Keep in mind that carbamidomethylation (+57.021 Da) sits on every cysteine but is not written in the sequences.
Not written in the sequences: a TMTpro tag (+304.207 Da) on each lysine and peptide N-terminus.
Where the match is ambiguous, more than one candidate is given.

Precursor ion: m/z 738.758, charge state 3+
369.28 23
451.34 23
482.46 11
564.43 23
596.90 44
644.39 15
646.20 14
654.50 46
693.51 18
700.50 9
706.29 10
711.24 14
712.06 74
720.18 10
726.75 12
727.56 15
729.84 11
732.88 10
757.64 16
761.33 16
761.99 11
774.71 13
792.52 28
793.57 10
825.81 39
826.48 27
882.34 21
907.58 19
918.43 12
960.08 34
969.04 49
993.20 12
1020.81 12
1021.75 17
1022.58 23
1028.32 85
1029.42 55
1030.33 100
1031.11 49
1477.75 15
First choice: KPENDDDVEIK - 99%
Modifications: only the fixed ones; Explained intensity: 42%; Cleavages seen: 8 of 10; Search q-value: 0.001; From protein: Zinc transporter ZIP6 (SLC39A6, Q13433); Protein positions: 457-467; Species: Homo sapiens; Precursor neutral mass: 2213.252 Da; Residues the ladder does not order: P2-E3, N4-D5
Labelled peaks:
369.28 23 [b1^2]
451.34 23 [y1]
482.46 11 [b3^2]
564.43 23 [y2]
596.90 44 [b5^2]
644.39 15 [?]
646.20 14 [?]
654.50 46 [b6^2]
693.51 18 [y3]
700.50 9 [?]
706.29 10 [?]
711.24 14 [?]
712.06 74 [b7^2]
720.18 10 [?]
726.75 12 [?]
727.56 15 [?]
729.84 11 [?]
732.88 10 [parent-18^3]
757.64 16 [?]
761.33 16 [b8^2]
761.99 11 [?]
774.71 13 [?]
792.52 28 [y4]
793.57 10 [y4 M+1]
825.81 39 [b9^2]
826.48 27 [?]
882.34 21 [b10^2]
907.58 19 [y5]
918.43 12 [?]
960.08 34 [?]
969.04 49 [?]
993.20 12 [?]
1020.81 12 [?]
1021.75 17 [?]
1022.58 23 [y6]
1028.32 85 [?]
1029.42 55 [?]
1030.33 100 [?]
1031.11 49 [?]
1477.75 15 [y10]

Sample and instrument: The biological material was derived from Homo sapiens. Recorded for this sample: strain: HEK293A; material: cells; extract: streptavidin pulldown of biotinylated proteins; multiplexed conditions: Galphaq(Q209L)-TurboID, Galphaq(wild type)-TurboID, TurboID-CaaX control. Peptides were generated by digestion with trypsin. Instrument: Orbitrap Fusion; fragmentation: CID. Expect fragment mass errors of up to 0.5 m/z.